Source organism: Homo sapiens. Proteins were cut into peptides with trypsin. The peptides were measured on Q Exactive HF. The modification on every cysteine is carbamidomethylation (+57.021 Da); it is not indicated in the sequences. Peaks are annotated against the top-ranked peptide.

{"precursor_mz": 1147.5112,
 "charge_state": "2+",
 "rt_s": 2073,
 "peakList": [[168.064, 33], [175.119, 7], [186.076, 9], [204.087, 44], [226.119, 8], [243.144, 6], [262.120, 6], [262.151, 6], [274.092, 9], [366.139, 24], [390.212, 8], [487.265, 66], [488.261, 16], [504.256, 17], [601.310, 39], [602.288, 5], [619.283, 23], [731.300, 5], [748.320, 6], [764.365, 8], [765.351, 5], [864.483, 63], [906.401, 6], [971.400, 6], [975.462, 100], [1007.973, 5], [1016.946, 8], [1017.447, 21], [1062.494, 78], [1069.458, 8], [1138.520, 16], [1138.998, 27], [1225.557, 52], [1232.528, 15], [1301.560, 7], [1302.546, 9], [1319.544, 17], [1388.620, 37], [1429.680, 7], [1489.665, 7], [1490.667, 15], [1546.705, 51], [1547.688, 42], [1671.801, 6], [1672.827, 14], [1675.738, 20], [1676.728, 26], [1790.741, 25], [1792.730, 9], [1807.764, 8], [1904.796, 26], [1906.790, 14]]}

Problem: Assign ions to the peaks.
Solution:
y1	175.119
y2	262.151
y4	487.265
y5	601.310
y6	764.365
y8	975.462
y9	1062.494
y10	1225.557
y11	1388.620
y12	1489.665
y13	1546.705
y14	1675.738
y15	1790.741
b2	262.120
b3	390.212
b4	504.256
b5	619.283
b6	748.320
b8	906.401
b9	1069.458
b10	1232.528
b11	1319.544
b15	1807.764
b16	1904.796
b17++	1016.946
y13-NH3++	765.351
b6-NH3	731.300
b11-H2O	1301.560
b11-NH3	1302.546
parent-H2O++	1138.520
parent-NH3++	1138.998
internal PQ	226.119
internal NK	243.144
y14 isotope	1676.728

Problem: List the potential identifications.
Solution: {"FNKNN(deam)EGTYYSPNYNPQSR": "high"}

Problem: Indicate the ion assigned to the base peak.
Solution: The ion at m/z 975.462 is y8, corresponding to the last 8 residues (PNYNPQSR), charge 1+.

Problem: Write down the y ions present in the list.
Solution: y1, y2, y4, y5, y6, y8, y9, y10, y11, y12, y13, y14 and y15.